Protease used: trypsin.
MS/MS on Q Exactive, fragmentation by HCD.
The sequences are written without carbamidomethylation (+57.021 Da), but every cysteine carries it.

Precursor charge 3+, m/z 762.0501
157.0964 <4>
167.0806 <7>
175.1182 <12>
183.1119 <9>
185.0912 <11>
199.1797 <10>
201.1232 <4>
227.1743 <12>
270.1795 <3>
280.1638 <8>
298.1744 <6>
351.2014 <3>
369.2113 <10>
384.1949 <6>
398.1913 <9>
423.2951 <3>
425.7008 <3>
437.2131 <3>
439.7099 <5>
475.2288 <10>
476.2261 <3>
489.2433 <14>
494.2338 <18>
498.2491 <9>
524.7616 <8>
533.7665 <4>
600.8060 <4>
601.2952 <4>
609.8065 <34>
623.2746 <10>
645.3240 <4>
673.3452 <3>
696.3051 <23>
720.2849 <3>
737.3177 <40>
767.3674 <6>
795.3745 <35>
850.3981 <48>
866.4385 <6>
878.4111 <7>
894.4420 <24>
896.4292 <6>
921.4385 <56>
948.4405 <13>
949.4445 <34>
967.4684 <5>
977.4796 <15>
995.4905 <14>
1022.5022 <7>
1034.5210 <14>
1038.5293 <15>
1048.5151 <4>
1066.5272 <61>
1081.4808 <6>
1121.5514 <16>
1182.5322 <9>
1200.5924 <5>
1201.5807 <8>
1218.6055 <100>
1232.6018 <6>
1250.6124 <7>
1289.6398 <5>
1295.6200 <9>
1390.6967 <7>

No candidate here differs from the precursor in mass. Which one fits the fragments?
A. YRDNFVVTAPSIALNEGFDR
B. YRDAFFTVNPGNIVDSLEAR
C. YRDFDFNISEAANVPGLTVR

A fits best.

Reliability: almost certain, 99%
Annotation:
| m/z | ion |
|---|---|
| 1218.61 | y11 |
| 1066.53 | b9 |
| 921.44 | y8 |
| 850.40 | y7 |
| 737.32 | y6 |
| 795.37 | b6 |
| 609.81 | y11++ |
| 894.44 | b7 |
| 696.31 | b5 |
| 494.23 | y4 |
| 1121.55 | y10 |
| 1038.53 | a9 |
| 977.48 | b8-H2O |
| 489.24 | b8-H2O++ |
| 995.49 | b8 |
| 1034.52 | y9 |
| 175.12 | y1 |
| 185.09 | internal PS |
| 623.27 | y5 |
| 369.21 | internal VTAP |
| 498.25 | b8++ |
| 398.19 | b6++ |
| 183.11 | internal VT-H2O |
| 280.16 | internal PSI-H2O |
| 524.76 | b9-H2O++ |
| 1201.58 | y11-NH3 |
| 1390.70 | y13 |
| 167.08 | internal PS-H2O |
| 1250.61 | b11 |
| 298.17 | internal PSI |
| 1232.60 | b11-H2O |
| 1289.64 | y12 |
| 1200.59 | y11-H2O |
| 157.10 | internal PS-CO |
| 601.30 | y11-NH3++ |
| 201.12 | internal VT |
| 533.77 | b9++ |
| 645.32 | y12++ |
| 600.81 | y11-H2O++ |
| 1048.52 | b9-H2O |
| 476.23 | y4-H2O |
| 425.70 | y7++ |
| 437.21 | y3 |
| 720.28 | y6-NH3 |
| 673.35 | b12-H2O++ |